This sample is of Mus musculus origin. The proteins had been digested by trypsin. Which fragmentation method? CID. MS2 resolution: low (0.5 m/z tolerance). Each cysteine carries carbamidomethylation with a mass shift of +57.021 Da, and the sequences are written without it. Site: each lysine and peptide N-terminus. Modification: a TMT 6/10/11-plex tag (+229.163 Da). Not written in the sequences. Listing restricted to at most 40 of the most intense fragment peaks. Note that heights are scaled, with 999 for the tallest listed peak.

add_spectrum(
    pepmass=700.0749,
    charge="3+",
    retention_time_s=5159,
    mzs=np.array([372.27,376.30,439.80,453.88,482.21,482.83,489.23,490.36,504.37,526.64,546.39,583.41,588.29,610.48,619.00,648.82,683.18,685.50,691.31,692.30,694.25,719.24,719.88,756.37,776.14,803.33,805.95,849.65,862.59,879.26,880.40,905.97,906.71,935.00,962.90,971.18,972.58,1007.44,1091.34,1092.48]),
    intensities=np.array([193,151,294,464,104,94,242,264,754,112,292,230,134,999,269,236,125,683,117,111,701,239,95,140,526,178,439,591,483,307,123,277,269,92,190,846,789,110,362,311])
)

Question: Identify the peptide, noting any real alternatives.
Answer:
1. KVGYTPDW[Dioxidation]IFLLR | 90%

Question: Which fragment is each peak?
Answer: 372.27 [b3++], 453.88 [b4++], 504.37 [b5++], 546.39 [y8++], 610.48 [b7++], 694.25 [precursor-H2O+++], 719.24 [b8++], 756.37 [y12++], 776.14 [b9++], 849.65 [b10++], 879.26 [y6], 880.40 [y6 13C], 905.97 [b11++], 962.90 [b12++], 1007.44 [b5], 1091.34 [y8], 1092.48 [y8 13C]

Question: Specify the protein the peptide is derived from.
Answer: Clathrin heavy chain 1 (Cltc, Q68FD5), residues 507 to 519; it is shared, with other genes numbering 1.